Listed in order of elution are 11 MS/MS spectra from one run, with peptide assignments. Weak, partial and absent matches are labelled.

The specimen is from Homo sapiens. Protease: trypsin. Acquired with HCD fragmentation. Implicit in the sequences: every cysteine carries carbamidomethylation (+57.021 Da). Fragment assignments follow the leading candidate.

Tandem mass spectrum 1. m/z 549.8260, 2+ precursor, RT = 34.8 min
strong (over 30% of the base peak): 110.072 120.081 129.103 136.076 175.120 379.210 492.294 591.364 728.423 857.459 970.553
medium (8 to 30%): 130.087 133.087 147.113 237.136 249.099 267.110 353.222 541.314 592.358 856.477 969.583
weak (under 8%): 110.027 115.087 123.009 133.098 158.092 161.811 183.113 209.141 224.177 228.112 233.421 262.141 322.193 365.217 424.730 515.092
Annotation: y1 (175.120), y2 (322.193), y3 (379.210), y4 (492.294), y5 (591.364), y6 (728.423), y7 (857.459), y8 (970.553), y1-NH3 (158.092), b2-H2O (224.177), b3-H2O (353.222), prec-NH3^2 (541.314), int(HV-CO) (209.141), int(HV) (237.136), int(Q[+0.9840]H) (267.110), imm H (110.072), imm F (120.081)
Rank 1: KLQ[+0.9840]HVLGFR [99%]

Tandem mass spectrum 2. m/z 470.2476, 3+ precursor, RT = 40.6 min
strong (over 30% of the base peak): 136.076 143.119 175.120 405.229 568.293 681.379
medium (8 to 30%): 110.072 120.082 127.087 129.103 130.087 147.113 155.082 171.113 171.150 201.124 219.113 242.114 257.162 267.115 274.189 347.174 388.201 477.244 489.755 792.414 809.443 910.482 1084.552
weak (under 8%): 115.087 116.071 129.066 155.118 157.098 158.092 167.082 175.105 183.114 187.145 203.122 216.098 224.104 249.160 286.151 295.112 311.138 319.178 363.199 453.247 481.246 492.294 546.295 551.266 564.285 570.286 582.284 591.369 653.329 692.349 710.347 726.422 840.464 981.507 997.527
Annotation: y1 (175.120), y2 (274.189), y3 (405.229), y4 (568.293), y5 (681.379), y6 (809.443), y7 (910.482), y8 (997.527), y9 (1084.552), b2 (171.113), y1-NH3 (158.092), y2-NH3 (257.162), y3-NH3 (388.201), y4-NH3 (551.266), y6-NH3 (792.414), b6-H2O (481.246), b8-H2O (710.347), a2 (143.119), int(GP-CO) (127.087), int(VG-CO) (129.103), int(GP) (155.082), int(VG) (157.098), int(GPS-H2O) (224.104), int(GPS) (242.114), int(YM-CO) (267.115), int(YM) (295.112), imm Y (136.076)
Rank 1: AVGPSSTQLYMVR [99%]

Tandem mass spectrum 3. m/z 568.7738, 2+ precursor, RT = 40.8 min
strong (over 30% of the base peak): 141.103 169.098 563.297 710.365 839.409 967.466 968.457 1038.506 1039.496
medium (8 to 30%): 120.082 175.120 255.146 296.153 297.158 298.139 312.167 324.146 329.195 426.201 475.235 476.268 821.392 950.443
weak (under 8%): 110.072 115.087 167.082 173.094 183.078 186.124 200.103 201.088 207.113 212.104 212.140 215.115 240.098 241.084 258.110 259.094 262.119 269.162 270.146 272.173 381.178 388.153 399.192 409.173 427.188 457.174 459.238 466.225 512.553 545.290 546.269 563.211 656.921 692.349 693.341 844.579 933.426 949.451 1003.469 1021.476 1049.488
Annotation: y1 (175.120), y2 (272.173), y3 (329.195), y4 (476.268), y5 (563.297), y6 (710.365), y7 (839.409), y8 (968.457), y9 (1039.496), b2 (169.098), b3 (298.139), b4 (427.188), y2-NH3 (255.146), y3-NH3 (312.167), y4-NH3 (459.238), y5-H2O (545.290), y5-NH3 (546.269), y6-H2O (692.349), y6-NH3 (693.341), y7-H2O (821.392), y8-H2O (950.443), y9-H2O (1021.476), b4-H2O (409.173), a2 (141.103), a3 (270.146), a4 (399.192), int(AQ[+0.9840]-CO) (173.094), int(AQ[+0.9840]) (201.088), int(Q[+0.9840]E-H2O) (241.084), int(Q[+0.9840]E) (259.094), imm F (120.082)
Rank 1: PAQ[+0.9840]EFSFGPR [85%]; else PAQEFSFGPR selected as M+1 [15%]

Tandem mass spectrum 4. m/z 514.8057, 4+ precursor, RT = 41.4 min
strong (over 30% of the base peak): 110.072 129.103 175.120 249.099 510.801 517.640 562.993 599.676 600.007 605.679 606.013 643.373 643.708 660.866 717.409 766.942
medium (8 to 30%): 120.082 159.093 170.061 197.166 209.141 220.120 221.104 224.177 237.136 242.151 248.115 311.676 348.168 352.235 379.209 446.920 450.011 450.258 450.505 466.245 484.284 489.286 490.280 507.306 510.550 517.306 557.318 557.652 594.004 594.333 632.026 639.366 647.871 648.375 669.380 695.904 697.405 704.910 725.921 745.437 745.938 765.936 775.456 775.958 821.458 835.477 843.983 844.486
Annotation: y1 (175.120), y3 (466.245), y4^2 (311.676), y7^2 (489.286), y10^2 (669.380), y11^2 (725.921), y11^3 (484.284), y12^2 (775.456), y12^3 (517.306), y13^2 (843.983), y13^3 (562.993), y14^3 (605.679), y15^3 (643.373), b4 (507.306), y10-NH3^2 (660.866), y11-NH3^2 (717.409), y12-NH3^2 (766.942), y13-NH3^2 (835.477), b2-H2O (224.177), b3-H2O (352.235), b4-NH3 (490.280), prec-NH3^4 (510.550), int(LQH) (379.209), imm H (110.072), imm F (120.082), prec-NH3^4 iso1 (510.801), y12^3 iso1 (517.640), y14^3 iso1 (606.013), y15^3 iso1 (643.708), y12^2 iso1 (775.958), y13^2 iso1 (844.486)
Rank 1: KLQHVLGFRLIERYQR [99%]

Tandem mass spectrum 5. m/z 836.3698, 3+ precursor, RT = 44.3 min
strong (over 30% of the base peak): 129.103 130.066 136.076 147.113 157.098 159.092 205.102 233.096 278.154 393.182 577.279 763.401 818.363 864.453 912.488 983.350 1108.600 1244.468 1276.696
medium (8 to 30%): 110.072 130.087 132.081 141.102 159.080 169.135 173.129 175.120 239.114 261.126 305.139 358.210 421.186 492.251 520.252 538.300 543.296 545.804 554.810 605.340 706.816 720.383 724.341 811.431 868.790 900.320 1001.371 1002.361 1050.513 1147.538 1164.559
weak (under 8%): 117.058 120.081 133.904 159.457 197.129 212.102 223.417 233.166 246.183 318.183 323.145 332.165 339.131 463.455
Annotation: y1 (147.113), y2 (278.154), y3 (393.182), y4 (492.251), y5 (605.340), y7 (763.401), y8 (864.453), y10 (1050.513), y11 (1164.559), b2 (239.114), b7 (900.320), b8 (1001.371), b10 (1244.468), y1-H2O (129.103), y1-NH3 (130.087), y2-NH3 (261.126), y11-NH3 (1147.538), b8-H2O (983.350), int(GV) (157.098), imm H (110.072), imm W (159.092)
Rank 1: HTQEN[+0.9840]CETWGVNGETGTLVDMK [60%]; else HTQ[+0.9840]ENCETWGVNGETGTLVDMK [40%]

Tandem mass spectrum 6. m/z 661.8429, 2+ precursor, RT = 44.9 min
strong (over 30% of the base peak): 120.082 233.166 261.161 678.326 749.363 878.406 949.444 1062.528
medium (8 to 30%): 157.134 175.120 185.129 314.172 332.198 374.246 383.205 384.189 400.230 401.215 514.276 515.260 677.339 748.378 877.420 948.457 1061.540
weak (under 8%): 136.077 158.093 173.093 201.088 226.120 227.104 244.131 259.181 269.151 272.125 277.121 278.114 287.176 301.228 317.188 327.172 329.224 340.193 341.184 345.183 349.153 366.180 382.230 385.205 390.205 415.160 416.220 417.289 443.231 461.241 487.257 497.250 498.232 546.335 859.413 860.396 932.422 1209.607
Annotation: y1 (175.120), y3 (401.215), y4 (515.260), y5 (678.326), y6 (749.363), y7 (878.406), y8 (949.444), y9 (1062.528), y10 (1209.607), b2 (261.161), b3 (374.246), y1-NH3 (158.093), y3-H2O (383.205), y3-NH3 (384.189), y4-H2O (497.250), y4-NH3 (498.232), y7-H2O (860.396), y8-NH3 (932.422), a2 (233.166), int(LA-CO) (157.134), int(AE-CO) (173.093), int(LA) (185.129), int(AE) (201.088), int(PQ[+0.9840]) (227.104), int(AEA) (272.125), int(YN) (278.114), int(LAE) (314.172), int(FLA) (332.198), int(AYN) (349.153), int(FLAE) (461.241), imm F (120.082), imm Y (136.077)
Rank 1: LFLAEAYNPQ[+0.9840]R [70%]; else LFLAEAYN[+0.9840]PQR [30%]

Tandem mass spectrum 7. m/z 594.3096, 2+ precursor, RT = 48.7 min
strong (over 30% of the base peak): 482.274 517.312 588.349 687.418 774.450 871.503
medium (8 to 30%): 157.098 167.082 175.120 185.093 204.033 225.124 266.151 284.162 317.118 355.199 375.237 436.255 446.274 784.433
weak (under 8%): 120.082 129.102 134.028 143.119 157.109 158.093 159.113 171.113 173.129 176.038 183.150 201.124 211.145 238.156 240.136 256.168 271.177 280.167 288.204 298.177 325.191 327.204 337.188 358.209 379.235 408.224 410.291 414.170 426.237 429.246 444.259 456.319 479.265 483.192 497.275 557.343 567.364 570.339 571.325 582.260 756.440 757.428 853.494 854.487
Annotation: y1 (175.120), y2 (288.204), y3 (375.237), y4 (446.274), y5 (517.312), y6 (588.349), y7 (687.418), y8 (774.450), y9 (871.503), y9^2 (436.255), y1-H2O (157.109), y1-NH3 (158.093), y2-NH3 (271.177), y3-NH3 (358.209), y4-NH3 (429.246), y6-H2O (570.339), y6-NH3 (571.325), y8-H2O (756.440), y8-NH3 (757.428), y9-H2O (853.494), int(VA-CO) (143.119), int(PS-CO) (157.098), int(PS-H2O) (167.082), int(VA) (171.113), int(SI-CO) (173.129), int(LP-CO) (183.150), int(PS) (185.093), int(SI) (201.124), int(LP) (211.145), int(PSV-H2O) (266.151), int(LPS-H2O) (280.167), int(PSV) (284.162), int(LPS) (298.177), int(PSVA) (355.199), int(PSVAA) (426.237), int(PSVAAA) (497.275)
Rank 1: [+43.0058]-CLPSVAAASIR [90%]

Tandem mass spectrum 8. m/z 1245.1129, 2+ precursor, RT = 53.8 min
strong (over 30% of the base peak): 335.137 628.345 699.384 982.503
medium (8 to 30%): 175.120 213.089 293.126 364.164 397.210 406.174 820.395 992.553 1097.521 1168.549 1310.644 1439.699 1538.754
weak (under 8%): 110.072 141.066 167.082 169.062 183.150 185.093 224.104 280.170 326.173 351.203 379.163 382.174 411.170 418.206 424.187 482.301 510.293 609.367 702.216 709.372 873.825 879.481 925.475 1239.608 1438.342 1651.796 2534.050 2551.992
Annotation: y1 (175.120), y3 (418.206), y5 (628.345), y6 (699.384), y8 (925.475), y9 (982.503), y10 (1097.521), y11 (1168.549), y12 (1239.608), y13 (1310.644), y14 (1439.699), y15 (1538.754), b2-H2O (169.062), b5-H2O (424.187), b9-H2O (820.395), int(PS-H2O) (167.082), int(PS) (185.093), int(PD) (213.089), int(PDL) (326.173), int(APDL) (397.210), int(PDLAL) (510.293), int(PDLALV) (609.367)
Rank 1: [+42.0106]-SGPSAPDLALVEAAADGPEAPLQDR [99%]

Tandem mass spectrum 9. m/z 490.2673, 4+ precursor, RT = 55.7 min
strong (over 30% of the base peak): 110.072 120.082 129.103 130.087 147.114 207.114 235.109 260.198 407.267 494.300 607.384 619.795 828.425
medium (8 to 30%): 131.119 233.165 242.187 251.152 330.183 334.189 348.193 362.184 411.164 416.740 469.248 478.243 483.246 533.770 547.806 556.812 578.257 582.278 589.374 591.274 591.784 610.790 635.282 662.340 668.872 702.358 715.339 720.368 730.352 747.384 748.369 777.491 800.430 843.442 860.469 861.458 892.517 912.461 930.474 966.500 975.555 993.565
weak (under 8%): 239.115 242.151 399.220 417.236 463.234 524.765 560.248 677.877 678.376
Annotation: y1 (147.114), y2 (260.198), y3 (407.267), y4 (494.300), y5 (607.384), y7 (777.491), y8 (892.517), y9 (993.565), b6 (715.339), b7 (828.425), b8^2 (483.246), b9^2 (533.770), b11^2 (619.795), y1-H2O (129.103), y1-NH3 (130.087), y2-H2O (242.187), y5-H2O (589.374), y9-H2O (975.555), y10-H2O^2 (556.812), y12-NH3^2 (677.877), b9-H2O^2 (524.765), b10-H2O^2 (582.278), b11-H2O^2 (610.790), a7 (800.430), int(SF-CO) (207.114), int(SF) (235.109), int(HT) (239.115), int(LQ) (242.151), int(LH) (251.152), int(LSF-H2O) (330.183), int(LSF) (348.193), int(HTDG) (411.164), imm H (110.072), imm F (120.082), y12-NH3^2 iso1 (678.376)
Rank 1: DSDRLQLHTDGILSFLK [99%]

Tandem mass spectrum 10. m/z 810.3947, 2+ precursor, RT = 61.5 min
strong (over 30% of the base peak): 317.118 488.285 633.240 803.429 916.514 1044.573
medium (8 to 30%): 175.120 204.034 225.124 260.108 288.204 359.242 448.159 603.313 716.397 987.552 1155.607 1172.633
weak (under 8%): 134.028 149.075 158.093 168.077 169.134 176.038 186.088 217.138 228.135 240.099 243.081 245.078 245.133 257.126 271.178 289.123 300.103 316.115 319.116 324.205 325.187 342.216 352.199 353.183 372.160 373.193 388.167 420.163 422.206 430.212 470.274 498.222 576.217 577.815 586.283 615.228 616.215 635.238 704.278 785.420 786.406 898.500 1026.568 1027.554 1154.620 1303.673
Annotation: y1 (175.120), y2 (288.204), y3 (359.242), y4 (488.285), y5 (603.313), y6 (716.397), y7 (803.429), y8 (916.514), y9 (987.552), y10 (1044.573), y11 (1172.633), y12 (1303.673), y1-NH3 (158.093), y2-NH3 (271.178), y3-NH3 (342.216), y4-H2O (470.274), y5-NH3 (586.283), y7-H2O (785.420), y7-NH3 (786.406), y8-H2O (898.500), y10-H2O (1026.568), y10-NH3 (1027.554), y11-H2O (1154.620), y11-NH3 (1155.607), y11-H2O^2 (577.815), int(QG) (186.088), int(LM-CO) (217.138), int(DE) (245.078), int(LM) (245.133), int(QGA) (257.126), int(MQ) (260.108), int(DEA) (316.115), int(LMQ) (373.193), int(MQGA) (388.167), int(LMQG) (430.212)
Rank 1: [+43.0058]-CLMQGALSLDEALR [90%]

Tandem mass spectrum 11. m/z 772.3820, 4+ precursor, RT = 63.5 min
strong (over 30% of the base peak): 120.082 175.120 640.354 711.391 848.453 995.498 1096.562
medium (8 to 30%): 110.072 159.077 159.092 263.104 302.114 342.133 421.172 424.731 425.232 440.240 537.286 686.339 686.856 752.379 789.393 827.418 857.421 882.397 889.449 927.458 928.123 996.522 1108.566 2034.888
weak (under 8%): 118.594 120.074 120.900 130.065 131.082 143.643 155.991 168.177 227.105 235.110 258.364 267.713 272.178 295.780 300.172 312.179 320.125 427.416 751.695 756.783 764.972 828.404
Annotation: y1 (175.120), y2 (312.179), y3 (440.240), y5 (640.354), y6 (711.391), y7 (848.453), y7^2 (424.731), y9 (1096.562), y11^2 (686.339), y19^3 (751.695), y20^3 (789.393), y23^3 (927.458), b2 (159.077), b4 (421.172), a2 (131.082), int(PE) (227.105), int(FD-CO) (235.110), int(FD) (263.104), int(WL-CO) (272.178), int(WL) (300.172), int(DW) (302.114), int(GFD) (320.125), int(PED) (342.133), imm H (110.072), imm F (120.082), imm W (159.092), y7^2 iso1 (425.232)
Rank 1: TGFDWLLSRPEAPEDFQTFHASLQHR selected as M+1 [90%]